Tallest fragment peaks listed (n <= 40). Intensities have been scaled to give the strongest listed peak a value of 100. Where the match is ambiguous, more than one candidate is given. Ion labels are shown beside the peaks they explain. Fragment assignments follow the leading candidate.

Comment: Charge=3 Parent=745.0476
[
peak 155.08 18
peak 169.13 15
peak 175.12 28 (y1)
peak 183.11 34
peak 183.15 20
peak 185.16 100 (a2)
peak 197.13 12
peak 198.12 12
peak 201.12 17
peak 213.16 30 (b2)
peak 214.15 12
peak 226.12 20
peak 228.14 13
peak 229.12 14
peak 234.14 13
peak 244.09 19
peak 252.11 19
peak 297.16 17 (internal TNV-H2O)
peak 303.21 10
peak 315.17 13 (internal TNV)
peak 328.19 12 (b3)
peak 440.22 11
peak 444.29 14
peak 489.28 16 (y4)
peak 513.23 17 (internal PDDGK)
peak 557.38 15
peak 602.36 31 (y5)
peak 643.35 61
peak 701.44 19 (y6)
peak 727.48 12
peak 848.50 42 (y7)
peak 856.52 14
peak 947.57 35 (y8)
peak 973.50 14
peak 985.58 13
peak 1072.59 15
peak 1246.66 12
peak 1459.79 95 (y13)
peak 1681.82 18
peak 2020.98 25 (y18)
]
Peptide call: LVDDTTEPDDGKVFVITNVR
Assignment confidence: highly likely
Elemental formula: C97H157N25O35 | Monoisotopic mass: 2232.1274 Da | Mass error: -2.9 ppm | Cleavages seen: 9 of 19 | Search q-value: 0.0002 | Neutral mass: 2232.121 Da

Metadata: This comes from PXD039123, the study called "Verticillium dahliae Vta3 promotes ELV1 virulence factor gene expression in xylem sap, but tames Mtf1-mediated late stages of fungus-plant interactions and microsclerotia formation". Species: Verticillium dahliae JR2. The study examines how the transcription factor Vta3 of the tomato wilt fungus Verticillium dahliae controls virulence genes and the regulator Mtf1. For proteomics, GFP-Trap pull-downs from the wild type, a free-GFP strain and a Vta3-GFP strain tested whether Mtf1 co-purifies with Vta3. Mycelium grown 5 days in potato dextrose medium; protein extraction, GFP-Trap agarose pull-down, chloroform-methanol extraction, trypsin digest with RapiGest, StageTip cleanup; nanoLC-MS/MS on Q Exactive HF (HCD), MaxQuant/Perseus label-free analysis. Sample details: strain: JR2; material: mycelium; medium: potato dextrose medium; time: 5 days growth; extract: GFP-Trap pull-down eluate. Proteolytic enzyme: trypsin. What were the spectra measured on? Q Exactive HF. Multiply charged fragments may be listed at their singly charged m/z, since the data were charge-deconvoluted.